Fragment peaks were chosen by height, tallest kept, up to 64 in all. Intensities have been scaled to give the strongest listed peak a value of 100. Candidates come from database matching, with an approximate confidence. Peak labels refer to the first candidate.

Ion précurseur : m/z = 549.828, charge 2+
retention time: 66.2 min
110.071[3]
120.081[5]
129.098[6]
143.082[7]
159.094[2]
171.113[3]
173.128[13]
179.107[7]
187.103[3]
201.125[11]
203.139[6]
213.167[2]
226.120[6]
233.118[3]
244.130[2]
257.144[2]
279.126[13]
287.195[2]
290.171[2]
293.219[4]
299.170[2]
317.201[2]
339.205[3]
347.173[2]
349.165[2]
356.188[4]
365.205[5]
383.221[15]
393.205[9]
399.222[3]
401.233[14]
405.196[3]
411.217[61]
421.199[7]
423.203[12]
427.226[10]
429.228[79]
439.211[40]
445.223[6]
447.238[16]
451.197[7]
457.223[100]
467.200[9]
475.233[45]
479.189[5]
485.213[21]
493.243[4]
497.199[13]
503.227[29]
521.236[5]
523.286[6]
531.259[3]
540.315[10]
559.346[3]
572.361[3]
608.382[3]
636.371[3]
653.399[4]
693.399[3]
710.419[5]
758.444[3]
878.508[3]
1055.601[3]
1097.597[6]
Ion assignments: y(2)+ (203.139) | y(3)+ (290.171) | y(6)+ (559.346) | b(2)+ (171.113) | b(5)+ (427.226) | b(6)+ (540.315) | b(7)+ (653.399) | b(8)+ (710.419) | b(6)-NH3+ (523.286) | b(7)-NH3+ (636.371) | b(8)-NH3+ (693.399) | b(10)-H2O+ (878.508)
Proposed peptide: LGANAILGVSLA
Confidence: probable
Matched intensity: 8% | Bond coverage: 7 of 11 | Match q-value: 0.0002 | Measured neutral mass: 1097.641 Da | Order not fixed by the main ion series: L1-G2, A3-A5, L11-A12

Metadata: The enzyme used for digestion was trypsin.